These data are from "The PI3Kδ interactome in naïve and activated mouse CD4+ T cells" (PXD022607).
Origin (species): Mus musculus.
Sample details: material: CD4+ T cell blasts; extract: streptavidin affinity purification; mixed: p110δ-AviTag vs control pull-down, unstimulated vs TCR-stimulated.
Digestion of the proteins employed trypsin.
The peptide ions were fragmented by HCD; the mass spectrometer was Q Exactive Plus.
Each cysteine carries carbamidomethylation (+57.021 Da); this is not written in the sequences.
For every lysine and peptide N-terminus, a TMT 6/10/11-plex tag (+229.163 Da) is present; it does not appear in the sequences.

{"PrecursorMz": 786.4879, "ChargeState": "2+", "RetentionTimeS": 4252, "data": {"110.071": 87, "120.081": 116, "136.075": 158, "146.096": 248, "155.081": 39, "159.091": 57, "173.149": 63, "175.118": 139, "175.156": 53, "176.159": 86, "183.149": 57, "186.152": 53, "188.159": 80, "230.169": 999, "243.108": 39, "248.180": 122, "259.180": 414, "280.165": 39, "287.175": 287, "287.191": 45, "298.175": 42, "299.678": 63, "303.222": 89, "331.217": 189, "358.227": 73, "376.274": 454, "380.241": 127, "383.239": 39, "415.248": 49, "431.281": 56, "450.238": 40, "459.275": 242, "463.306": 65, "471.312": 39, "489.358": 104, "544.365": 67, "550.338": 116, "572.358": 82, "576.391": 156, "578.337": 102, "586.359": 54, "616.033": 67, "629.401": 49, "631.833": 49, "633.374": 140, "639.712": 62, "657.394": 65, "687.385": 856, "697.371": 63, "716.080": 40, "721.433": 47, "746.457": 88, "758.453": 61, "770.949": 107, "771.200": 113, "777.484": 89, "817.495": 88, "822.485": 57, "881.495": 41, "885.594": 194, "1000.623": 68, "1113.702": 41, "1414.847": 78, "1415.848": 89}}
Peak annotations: 230.169 [whole tag] | 280.165 [int. PLS-H2O] | 298.175 [int. PLS] | 303.222 [a1] | 331.217 [b1] | 376.274 [y1] | 431.281 [a2] | 459.275 [b2] | 489.358 [y2] | 544.365 [a3] | 572.358 [b3] | 576.391 [y3] | 687.385 [b4] | 777.484 [p-H2O²⁺] | 885.594 [y6] | 1000.623 [y7] | 1113.702 [y8]
Sequences that fit:
#1 TQIDVPLSLK (99%)
Chemical formula: C66[13C]8H128N14[15N]2O20; Precursor error: -5.6 ppm; Matched intensity: 47%; Bonds covered: 7 of 9; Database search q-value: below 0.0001; Precursor neutral mass: 1570.961 Da; Order not shown by the fragments: V5-L7